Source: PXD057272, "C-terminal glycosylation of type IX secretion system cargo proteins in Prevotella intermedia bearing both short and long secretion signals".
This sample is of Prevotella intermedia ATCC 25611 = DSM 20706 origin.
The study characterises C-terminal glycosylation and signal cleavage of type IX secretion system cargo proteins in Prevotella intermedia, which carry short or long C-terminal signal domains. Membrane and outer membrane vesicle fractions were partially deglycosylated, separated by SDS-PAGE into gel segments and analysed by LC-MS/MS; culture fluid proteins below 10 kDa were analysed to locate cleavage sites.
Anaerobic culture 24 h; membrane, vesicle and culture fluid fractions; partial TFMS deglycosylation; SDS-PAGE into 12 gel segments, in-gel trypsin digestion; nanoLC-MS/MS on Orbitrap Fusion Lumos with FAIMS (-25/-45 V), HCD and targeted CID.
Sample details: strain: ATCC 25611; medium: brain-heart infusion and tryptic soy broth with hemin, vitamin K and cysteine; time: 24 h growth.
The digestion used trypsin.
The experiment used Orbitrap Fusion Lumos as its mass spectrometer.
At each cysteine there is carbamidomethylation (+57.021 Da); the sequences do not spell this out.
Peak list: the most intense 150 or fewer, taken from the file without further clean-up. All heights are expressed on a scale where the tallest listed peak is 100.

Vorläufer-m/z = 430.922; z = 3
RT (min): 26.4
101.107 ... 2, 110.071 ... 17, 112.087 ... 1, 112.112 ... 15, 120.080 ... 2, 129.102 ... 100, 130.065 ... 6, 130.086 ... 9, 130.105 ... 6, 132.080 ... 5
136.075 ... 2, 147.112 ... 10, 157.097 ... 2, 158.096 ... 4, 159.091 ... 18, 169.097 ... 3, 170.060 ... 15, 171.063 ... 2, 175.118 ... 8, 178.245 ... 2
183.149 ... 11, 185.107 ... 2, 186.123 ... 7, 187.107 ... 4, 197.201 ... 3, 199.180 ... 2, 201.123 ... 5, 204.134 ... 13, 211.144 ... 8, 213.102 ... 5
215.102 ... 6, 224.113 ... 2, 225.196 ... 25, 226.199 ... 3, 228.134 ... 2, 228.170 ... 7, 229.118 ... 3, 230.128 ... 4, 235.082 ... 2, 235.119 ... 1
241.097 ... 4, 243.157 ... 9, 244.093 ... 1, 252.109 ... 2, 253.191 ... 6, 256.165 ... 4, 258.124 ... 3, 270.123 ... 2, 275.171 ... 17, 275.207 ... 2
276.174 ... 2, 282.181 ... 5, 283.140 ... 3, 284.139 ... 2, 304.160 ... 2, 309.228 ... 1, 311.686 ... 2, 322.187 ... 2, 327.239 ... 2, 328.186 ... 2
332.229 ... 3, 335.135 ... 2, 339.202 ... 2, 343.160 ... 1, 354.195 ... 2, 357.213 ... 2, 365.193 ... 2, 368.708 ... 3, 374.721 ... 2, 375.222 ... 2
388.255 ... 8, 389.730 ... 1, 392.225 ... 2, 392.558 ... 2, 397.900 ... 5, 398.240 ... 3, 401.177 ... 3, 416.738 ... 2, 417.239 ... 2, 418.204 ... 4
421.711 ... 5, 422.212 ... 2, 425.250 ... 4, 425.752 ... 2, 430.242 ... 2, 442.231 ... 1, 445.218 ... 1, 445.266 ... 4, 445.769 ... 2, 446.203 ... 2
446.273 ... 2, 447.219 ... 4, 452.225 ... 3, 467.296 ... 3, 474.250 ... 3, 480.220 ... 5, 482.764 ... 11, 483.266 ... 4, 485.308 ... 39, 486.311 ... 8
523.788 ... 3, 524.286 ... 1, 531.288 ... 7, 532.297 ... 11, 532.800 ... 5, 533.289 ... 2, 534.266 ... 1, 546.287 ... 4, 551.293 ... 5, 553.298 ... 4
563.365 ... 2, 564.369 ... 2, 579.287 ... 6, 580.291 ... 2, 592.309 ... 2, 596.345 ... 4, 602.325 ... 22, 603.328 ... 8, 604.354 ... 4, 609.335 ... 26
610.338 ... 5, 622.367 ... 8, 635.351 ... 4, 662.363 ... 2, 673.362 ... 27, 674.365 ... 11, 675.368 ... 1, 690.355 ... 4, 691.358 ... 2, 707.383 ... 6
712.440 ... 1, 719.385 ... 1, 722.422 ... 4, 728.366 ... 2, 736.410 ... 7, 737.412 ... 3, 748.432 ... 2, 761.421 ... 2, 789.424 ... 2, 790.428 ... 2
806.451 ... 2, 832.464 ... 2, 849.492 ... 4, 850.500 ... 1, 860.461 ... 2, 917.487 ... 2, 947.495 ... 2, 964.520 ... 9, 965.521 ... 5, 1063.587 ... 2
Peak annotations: 147.112 y1 +K, 204.134 y2 +G, 275.171 y3 +A, 388.255 y4 +L, 485.308 y5 +P, 243.157 y5++, 622.367 y6 +H, 311.686 y6++, 736.410 y7 +N, 368.708 y7++, 849.492 y8 +L, 425.250 y8++, 964.520 y9 +D, 482.764 y9++, 1063.587 y10 +V, 532.297 y10++, 596.345 y11++ +K, 397.900 y11+++, 228.170 b2 +VK, 327.239 b3 +V, 806.451 b7, 129.102 y1-H2O, 130.086 y1-NH3, 186.123 y2-H2O, 187.107 y2-NH3, 719.385 y7-NH3, 832.464 y8-NH3, 416.738 y8-NH3++, 947.495 y9-NH3, 474.250 y9-NH3++, 523.788 y10-NH3++, 211.144 b2-NH3, 309.228 b3-H2O, 789.424 b7-NH3, 282.181 internal-PLA, 328.186 internal-VDL, 339.202 internal-PLAG, 343.160 internal-DLN, 365.193 internal-LNH, 442.231 internal-VDLN, 480.220 internal-DLNH, 101.107 immonium K, 110.071 immonium H, 130.105 y1-H2O isotope, 276.174 y3 isotope, 417.239 y8-NH3++ isotope, 425.752 y8++ isotope, 483.266 y9++ isotope, 486.311 y5 isotope, 524.286 y10-NH3++ isotope, 532.800 y10++ isotope, 737.412 y7 isotope, 790.428 b7-NH3 isotope, 850.500 y8 isotope, 965.521 y9 isotope
Peptide: VKVDLNHPLAGK
Confidence: 99%
Chemical formula: C58H99N17O16; Theoretical neutral mass: 1289.7456 Da; Intensity explained: 49%; Bonds covered: 11 of 11; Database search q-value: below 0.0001
Apparently also in the isolation window: WAAINER, 2+, precursor 430.22. Ions: 175.118 y1, 258.124 b2, 304.160 y2, 418.204 y3, 531.288 y4, 602.325 y5, 673.362 y6